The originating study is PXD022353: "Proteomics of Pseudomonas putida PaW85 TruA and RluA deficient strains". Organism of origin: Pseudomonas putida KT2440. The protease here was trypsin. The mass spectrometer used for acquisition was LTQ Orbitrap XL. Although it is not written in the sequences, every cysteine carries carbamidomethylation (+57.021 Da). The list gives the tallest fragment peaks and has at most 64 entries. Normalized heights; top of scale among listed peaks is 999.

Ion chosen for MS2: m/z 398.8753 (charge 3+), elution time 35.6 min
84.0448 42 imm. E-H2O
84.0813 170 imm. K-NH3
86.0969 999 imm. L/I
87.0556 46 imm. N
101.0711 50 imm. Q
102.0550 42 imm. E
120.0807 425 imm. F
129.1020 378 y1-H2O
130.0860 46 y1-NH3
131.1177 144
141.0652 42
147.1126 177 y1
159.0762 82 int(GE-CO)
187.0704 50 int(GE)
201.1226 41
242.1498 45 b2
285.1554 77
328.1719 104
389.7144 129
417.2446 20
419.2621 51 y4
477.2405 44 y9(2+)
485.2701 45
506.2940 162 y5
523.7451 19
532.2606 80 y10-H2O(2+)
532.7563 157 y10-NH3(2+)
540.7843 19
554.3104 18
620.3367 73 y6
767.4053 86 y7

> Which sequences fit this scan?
{"IQGEFNSSGKK": 0.99}

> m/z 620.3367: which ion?
That peak, m/z 620.3367, is y6: the last 6 residues (NSSGKK), charge 1+.

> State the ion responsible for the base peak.
Peak m/z 86.0969 -> imm. L/I: the immonium ion of leucine or isoleucine.

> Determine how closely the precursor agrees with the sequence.
Calc. m/z 398.8753, error 0.0 ppm.